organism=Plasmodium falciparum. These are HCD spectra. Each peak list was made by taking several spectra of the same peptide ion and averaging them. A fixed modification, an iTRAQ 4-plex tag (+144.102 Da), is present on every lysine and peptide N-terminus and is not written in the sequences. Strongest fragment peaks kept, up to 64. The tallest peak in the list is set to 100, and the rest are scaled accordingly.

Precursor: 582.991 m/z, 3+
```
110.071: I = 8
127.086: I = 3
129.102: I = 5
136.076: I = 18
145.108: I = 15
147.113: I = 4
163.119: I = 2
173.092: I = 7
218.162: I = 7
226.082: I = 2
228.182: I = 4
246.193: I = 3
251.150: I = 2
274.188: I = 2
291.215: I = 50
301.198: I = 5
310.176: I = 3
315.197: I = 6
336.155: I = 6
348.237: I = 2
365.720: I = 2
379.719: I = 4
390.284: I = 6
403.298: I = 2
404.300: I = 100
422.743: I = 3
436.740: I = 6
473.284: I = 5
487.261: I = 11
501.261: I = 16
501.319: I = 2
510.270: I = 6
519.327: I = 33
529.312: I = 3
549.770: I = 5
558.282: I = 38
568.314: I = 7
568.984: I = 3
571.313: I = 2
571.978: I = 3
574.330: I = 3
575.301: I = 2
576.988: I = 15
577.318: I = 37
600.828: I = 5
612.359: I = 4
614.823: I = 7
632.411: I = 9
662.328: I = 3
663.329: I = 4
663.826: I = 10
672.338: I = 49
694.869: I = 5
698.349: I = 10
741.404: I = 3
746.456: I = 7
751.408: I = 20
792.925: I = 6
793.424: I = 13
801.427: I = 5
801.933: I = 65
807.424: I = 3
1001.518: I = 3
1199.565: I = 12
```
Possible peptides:
#1 TLNRENENIDLK (prob. 99%)
Calculated mass: 1745.9515 Da
Backbone bonds with an ion: 11 of 11
Order not fixed by the main ion series: none
Fragment assignments:
whole tag	145.108
a1+	218.162
y1-NH3+	274.188
y1+	291.215
b4++	315.197
b5++	379.719
y2+	404.300
b6++	436.740
b3+	473.284
b7++	501.261
y3-H2O+	501.319
y3+	519.327
b8-NH3++	549.770
b8++	558.282
prec-H2O+++	576.988
prec-NH3+++	577.318
b4-NH3+	612.359
b9++	614.823
y4+	632.411
b10-H2O++	663.329
b10-NH3++	663.826
b10++	672.338
y10++	694.869
b5-NH3+	741.404
y5+	746.456
y11++	751.408
b7+	1001.518